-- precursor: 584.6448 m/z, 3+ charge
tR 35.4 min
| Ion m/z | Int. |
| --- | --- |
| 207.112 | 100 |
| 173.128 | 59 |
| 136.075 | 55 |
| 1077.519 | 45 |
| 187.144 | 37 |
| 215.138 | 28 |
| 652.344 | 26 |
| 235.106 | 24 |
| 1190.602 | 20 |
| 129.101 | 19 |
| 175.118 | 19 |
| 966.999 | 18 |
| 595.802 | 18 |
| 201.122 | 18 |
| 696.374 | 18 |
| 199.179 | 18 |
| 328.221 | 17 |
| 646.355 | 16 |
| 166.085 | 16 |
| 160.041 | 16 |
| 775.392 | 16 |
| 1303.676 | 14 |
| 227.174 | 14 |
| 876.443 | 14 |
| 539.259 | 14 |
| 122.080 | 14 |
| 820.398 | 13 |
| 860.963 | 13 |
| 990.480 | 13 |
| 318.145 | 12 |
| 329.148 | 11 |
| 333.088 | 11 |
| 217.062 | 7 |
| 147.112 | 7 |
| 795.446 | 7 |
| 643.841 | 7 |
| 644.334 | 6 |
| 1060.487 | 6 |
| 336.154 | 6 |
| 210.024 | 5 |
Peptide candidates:
- SFTILLSNTENQEKK - almost certain, 99%
Calculated monoisotopic mass: 1750.9101 Da | Mass error: +1.4 ppm | Backbone bonds with an ion: 10 of 14 | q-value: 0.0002 | From protein: Desmocollin-2 (DSC2, Q02487) | Protein positions: 93-107 | Taxon: Homo sapiens | Stretches of unproven order: S1-F2, N11-K14
Identified fragments:
207.112,a2
173.128,LS-CO internal
1077.519,y9
187.144,TI-CO internal
215.138,TI internal
652.344,y11(2+)
235.106,b2
1190.602,y10
129.101,y1-H2O
595.802,y10(2+)
201.122,LS internal
199.179,IL-CO internal
328.221,TIL internal
646.355,y5
775.392,y6
1303.676,y11
227.174,IL internal
876.443,y7
539.259,y9(2+)
990.480,y8
318.145,b3-H2O
147.112,y1
643.841,y11-NH3(2+)
1060.487,y9-NH3
336.154,b3

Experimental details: The sample under study is from Homo sapiens. Sample conditions: material: urine; time: within 72 hours of birth; extract: MStern Blotting tryptic digest. The digest was prepared with trypsin. Spectra were recorded on Q Exactive using HCD fragmentation.